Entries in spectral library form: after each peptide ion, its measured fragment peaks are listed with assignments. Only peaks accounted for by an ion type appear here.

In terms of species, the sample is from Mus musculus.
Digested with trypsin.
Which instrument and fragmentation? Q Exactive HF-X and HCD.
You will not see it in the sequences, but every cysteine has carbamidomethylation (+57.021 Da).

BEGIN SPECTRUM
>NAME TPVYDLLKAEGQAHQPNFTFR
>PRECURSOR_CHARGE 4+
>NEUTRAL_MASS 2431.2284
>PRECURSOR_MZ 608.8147
120.081 (8) [Imm-F]
136.076 (12) [Imm-Y]
171.113 (24) [a2]
175.119 (10) [y1]
199.108 (16) [b2]
298.175 (7) [b3]
322.189 (5) [y2]
360.194 (4) [internal PVY]
378.167 (10) [internal VYD]
391.201 (9) [y6++]
392.179 (11) [internal YDL]
423.233 (7) [y3]
446.227 (8) [y7-H2O++]
491.254 (4) [internal VYDL]
523.763 (7) [y8++]
544.279 (4) [y14+++]
570.306 (8) [y4]
576.271 (5) [b5]
583.555 (6) [y20++++]
585.303 (4) [b11-H2O++]
588.302 (8) [internal PVYDL]
651.819 (7) [y11++]
652.321 (9) [y11++ 13C]
658.014 (4) [y17+++]
684.345 (8) [y5]
689.357 (4) [b6]
701.386 (3) [internal PVYDLL]
707.839 (4) [y12-NH3++]
712.362 (15) [y18+++]
716.344 (7) [y12++]
743.348 (6) [y13-NH3++]
745.386 (9) [y19+++]
751.858 (26) [y13++]
753.380 (4) [b20+++]
764.386 (5) [y6-NH3]
781.398 (100) [y6]
784.421 (3) [b7-H2O]
807.407 (5) [y14-NH3++]
815.909 (13) [y14++]
816.406 (21) [y14++ 13C]
872.445 (5) [y15++]
872.945 (6) [y15++ 13C]
892.442 (3) [y7-NH3]
893.451 (3) [y7-NH3 13C]
909.455 (19) [y7]
1046.512 (8) [y8]
1117.572 (4) [y9]
END SPECTRUM
Assignment confidence: 99%